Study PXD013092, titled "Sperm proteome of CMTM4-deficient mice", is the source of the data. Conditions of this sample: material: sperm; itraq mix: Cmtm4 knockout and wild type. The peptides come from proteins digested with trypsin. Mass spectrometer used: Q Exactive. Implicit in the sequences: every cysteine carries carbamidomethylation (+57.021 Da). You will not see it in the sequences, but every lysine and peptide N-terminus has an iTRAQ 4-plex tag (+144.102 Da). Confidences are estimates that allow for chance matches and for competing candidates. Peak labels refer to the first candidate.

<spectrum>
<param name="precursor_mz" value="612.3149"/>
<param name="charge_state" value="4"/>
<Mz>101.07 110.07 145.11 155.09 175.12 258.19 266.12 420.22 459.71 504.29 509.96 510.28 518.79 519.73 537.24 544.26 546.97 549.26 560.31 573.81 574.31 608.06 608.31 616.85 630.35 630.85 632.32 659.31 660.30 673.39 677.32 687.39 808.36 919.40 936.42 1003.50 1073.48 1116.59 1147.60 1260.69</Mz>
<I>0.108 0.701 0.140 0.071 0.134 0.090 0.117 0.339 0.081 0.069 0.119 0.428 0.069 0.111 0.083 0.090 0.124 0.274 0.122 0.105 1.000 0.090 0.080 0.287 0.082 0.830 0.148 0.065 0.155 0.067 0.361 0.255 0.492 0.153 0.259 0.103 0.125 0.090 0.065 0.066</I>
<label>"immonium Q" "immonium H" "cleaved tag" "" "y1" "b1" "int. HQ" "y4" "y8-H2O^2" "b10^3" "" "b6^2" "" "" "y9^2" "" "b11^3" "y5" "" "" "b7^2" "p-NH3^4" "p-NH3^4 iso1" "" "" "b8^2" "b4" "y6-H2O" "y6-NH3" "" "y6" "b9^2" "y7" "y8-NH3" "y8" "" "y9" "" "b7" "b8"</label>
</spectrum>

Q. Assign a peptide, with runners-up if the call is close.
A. IMQDKDQLIHQMQEGTSR
ID confidence: very strong